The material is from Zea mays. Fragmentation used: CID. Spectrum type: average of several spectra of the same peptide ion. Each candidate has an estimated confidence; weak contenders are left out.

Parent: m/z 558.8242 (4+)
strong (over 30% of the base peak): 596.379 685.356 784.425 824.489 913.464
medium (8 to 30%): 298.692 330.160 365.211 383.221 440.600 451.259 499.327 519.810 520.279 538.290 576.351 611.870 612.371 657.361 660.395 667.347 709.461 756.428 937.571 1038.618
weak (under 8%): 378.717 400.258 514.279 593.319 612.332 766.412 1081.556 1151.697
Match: SLLHSFVEPALTLDIPVKPR - 0.99
PTMs: none; Molecular formula: C104H170N26O28; Bonds covered: 14 of 19; Residues the ladder does not order: S1-H4, K18-R20
Identified fragments:
y5 596.379
b7 784.425
y7 824.489
b8 913.464
b6 685.356
y6 709.461
b6-H2O 667.347
y12^2 660.395
b5 538.290
y8 937.571
y9 1038.618
y10^2 576.351
y9^2 519.810
b4 451.259
y4 499.327
y11^2+i 612.371
PALT internal 383.221
a6 657.361
b5-H2O 520.279
TLD internal 330.160
a7 756.428
y12^3 440.600
y5^2 298.692
y11^2 611.870
y3 400.258
y10 1151.697
b7-H2O 766.412
b10 1081.556